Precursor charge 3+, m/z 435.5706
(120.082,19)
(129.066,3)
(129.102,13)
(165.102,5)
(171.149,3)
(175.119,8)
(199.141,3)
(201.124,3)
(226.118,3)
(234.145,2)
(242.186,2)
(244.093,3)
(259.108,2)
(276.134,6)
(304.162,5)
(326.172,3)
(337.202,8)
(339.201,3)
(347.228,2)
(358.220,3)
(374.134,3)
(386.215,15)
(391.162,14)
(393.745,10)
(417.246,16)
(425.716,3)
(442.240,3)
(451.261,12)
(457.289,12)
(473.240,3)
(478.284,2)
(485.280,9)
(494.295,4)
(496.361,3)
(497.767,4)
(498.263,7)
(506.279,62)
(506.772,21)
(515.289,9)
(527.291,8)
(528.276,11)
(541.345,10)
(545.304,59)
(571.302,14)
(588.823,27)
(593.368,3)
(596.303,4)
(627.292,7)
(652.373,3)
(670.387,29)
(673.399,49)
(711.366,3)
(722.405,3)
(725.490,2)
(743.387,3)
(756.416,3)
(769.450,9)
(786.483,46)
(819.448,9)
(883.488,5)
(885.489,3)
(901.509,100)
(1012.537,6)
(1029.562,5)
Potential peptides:
* GAFQDLKQLER - 99%
Molecular formula: C57H93N17O18; Calculated mass: 1303.6884 Da; Precursor mass error: +1.2 ppm; Matched intensity: 71%; Species: Mus musculus; Precursor neutral mass: 1303.690 Da
Fragment assignments: 901.509 y7 | 506.279 y8-H2O++ | 545.304 y4 | 673.399 y5 | 786.483 y6 | 588.823 y9++ | 506.772 y8-NH3++ | 120.082 immonium F | 417.246 y3 | 391.162 int FQD | 451.261 y7++ | 528.276 y4-NH3 | 393.745 y6++ | 515.289 y8++ | 769.450 y6-NH3 | 337.202 y5++ | 175.119 y1 | 527.291 y4-H2O | 276.134 b3 | 1012.537 y8-NH3 | 1029.562 y8 | 304.162 y2 | 244.093 int QD | 129.066 b2 | 242.186 int LK

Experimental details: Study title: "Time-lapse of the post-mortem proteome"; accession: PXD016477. The sample derives from Mus musculus. The sample: strain: CBB6F1; material: mandible (dentary); genotype: wild type; treatment: post-mortem at 21 °C; time: 24 h post-mortem. Proteins were proteolysed with trypsin. Spectra were acquired on Q Exactive.